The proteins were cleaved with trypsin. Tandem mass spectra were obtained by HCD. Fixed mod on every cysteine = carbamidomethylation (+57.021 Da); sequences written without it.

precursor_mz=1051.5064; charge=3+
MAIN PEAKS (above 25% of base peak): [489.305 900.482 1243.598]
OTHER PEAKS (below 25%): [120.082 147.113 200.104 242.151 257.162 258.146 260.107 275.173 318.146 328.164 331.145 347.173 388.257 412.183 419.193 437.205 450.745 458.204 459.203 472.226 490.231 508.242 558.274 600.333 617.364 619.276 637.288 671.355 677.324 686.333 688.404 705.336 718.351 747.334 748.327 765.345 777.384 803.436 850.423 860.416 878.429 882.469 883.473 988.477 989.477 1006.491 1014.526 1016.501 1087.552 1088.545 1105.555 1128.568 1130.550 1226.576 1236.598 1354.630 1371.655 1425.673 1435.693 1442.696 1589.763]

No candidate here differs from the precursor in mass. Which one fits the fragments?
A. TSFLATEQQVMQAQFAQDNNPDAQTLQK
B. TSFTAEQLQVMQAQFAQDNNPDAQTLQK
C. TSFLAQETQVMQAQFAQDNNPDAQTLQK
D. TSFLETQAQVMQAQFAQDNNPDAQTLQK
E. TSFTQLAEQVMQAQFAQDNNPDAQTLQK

Candidate B, TSFTAEQLQVMQAQFAQDNNPDAQTLQK.

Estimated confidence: 99%
Peak labels: 120.082 (immonium F), 147.113 (y1), 200.104 (int(QA)), 242.151 (int(QL)), 257.162 (y2-H2O), 258.146 (y2-NH3), 260.107 (int(MQ)), 275.173 (y2), 318.146 (b3-H2O), 328.164 (int(QAQ)), 331.145 (int(MQA)), 347.173 (int(AQF)), 388.257 (y3), 412.183 (int(PDAQ)), 419.193 (b4-H2O), 437.205 (b4), 450.745 (y8++), 459.203 (int(MQAQ)), 489.305 (y4), 490.231 (b5-H2O), 508.242 (b5), 600.333 (y5-NH3), 617.364 (y5), 619.276 (b6-H2O), 637.288 (b6), 677.324 (y12-H2O++), 686.333 (y12++), 688.404 (y6), 747.334 (b7-H2O), 765.345 (b7), 803.436 (y7), 860.416 (b8-H2O), 878.429 (b8), 882.469 (y8-H2O), 883.473 (y8-H2O iso1), 900.482 (y8), 988.477 (b9-H2O), 989.477 (b9-H2O iso1), 1006.491 (b9), 1014.526 (y9), 1087.552 (b10-H2O), 1105.555 (b10), 1128.568 (y10), 1226.576 (y11-NH3), 1236.598 (b11), 1243.598 (y11), 1354.630 (y12-NH3), 1371.655 (y12), 1425.673 (y13-NH3), 1435.693 (b13), 1442.696 (y13), 1589.763 (y14)